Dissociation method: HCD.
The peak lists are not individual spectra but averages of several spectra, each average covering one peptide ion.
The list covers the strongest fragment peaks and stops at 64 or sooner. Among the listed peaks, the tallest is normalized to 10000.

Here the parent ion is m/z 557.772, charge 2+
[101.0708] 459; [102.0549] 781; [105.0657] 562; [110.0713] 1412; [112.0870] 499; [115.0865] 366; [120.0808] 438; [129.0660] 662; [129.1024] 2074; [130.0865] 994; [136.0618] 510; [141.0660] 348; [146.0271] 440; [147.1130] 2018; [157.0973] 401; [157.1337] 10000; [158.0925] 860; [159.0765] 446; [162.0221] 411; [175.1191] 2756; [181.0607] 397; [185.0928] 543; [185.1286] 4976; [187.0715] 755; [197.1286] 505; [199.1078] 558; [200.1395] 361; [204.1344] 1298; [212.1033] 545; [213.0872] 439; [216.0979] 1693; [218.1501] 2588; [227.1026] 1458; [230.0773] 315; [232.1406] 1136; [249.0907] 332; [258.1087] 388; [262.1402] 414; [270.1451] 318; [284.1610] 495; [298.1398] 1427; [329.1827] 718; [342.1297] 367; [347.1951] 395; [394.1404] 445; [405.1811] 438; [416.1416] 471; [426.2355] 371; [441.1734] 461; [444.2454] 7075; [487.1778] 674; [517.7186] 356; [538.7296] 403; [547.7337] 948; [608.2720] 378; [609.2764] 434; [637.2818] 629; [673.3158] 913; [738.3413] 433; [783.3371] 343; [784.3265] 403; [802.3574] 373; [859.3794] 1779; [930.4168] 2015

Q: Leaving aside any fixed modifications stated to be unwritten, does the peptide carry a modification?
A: The answer is no.

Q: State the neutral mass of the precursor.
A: That works out to 1113.529 Da: (m/z − 1.00728) × 2.

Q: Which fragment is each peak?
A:
y1+: 147.1130
y2+: 218.1501
y3+: 347.1951
y4+: 444.2454
y6+: 673.3158
y7+: 802.3574
y8+: 859.3794
y9+: 930.4168
b2+: 185.1286
y1-H2O+: 129.1024
y1-NH3+: 130.0865
y2-H2O+: 200.1395
y3-H2O+: 329.1827
y4-H2O+: 426.2355
a2+: 157.1337
int(AG-CO): 101.0708
int(AG): 129.0660
int(GE-CO): 159.0765
int(DP-CO): 185.0928
int(GE): 187.0715
int(PE-CO): 199.1078
int(DP): 213.0872
int(PE): 227.1026
int(ND): 230.0773
int(AGE): 258.1087
int(PEA): 298.1398
int(DPE): 342.1297
int(GEND): 416.1416
imm. E: 102.0549

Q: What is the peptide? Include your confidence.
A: ALAGENDPEAK
Chance of being right: 0.99
Lower-ranked matches: none close

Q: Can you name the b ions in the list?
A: b2.

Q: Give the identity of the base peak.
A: That's a2+ at m/z 157.1337, in other words the first 2 residues (AL), charge 1+, minus CO.

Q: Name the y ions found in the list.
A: y1, y2, y3, y4, y6, y7, y8 and y9.